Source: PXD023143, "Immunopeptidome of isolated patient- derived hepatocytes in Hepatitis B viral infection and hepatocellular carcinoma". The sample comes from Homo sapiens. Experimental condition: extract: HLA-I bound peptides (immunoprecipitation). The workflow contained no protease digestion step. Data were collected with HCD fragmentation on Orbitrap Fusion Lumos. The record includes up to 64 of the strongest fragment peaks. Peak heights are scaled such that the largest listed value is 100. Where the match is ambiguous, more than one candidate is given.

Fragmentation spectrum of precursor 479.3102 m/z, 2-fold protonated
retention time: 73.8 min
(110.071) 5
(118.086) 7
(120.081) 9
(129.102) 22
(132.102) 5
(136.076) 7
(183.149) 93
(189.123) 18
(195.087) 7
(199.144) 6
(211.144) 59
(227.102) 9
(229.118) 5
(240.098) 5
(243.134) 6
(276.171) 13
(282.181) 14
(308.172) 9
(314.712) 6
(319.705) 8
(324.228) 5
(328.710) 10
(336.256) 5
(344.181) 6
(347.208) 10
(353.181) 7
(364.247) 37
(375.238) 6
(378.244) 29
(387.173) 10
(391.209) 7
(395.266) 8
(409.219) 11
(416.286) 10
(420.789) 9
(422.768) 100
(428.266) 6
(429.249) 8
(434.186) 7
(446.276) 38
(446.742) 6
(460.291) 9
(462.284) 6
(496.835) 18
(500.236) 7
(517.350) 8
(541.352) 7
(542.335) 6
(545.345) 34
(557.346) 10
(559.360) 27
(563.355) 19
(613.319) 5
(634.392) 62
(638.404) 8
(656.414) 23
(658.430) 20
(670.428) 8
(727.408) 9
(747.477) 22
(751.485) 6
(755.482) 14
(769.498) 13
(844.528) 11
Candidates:
1) LPIAFKVVA (0.99)
PTMs: none; Formula: C48H80N10O10; Theoretical neutral mass: 956.6059 Da; Precursor error: -0.0 ppm; Share of listed intensity explained: 59%; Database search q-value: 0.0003; Protein: Runt-related transcription factor 1 (RUNX1, Q01196); Taxon: Homo sapiens; Precursor neutral mass: 956.606 Da; Order taken from the database: V8-A9
Ions assigned:
189.123	y2+
416.286	y4+
563.355	y5+
282.181	y5++
634.392	y6+
747.477	y7+
844.528	y8+
422.768	y8++
211.144	b2+
324.228	b3+
395.266	b4+
542.335	b5+
670.428	b6+
769.498	b7+
751.485	b7-H2O+
183.149	a2+
199.144	int VV
276.171	int FK
347.208	int AFK
375.238	int FKV
429.249	int PIAF
446.276	int AFKV
460.291	int IAFK
557.346	int PIAFK
656.414	int PIAFKV
120.081	imm F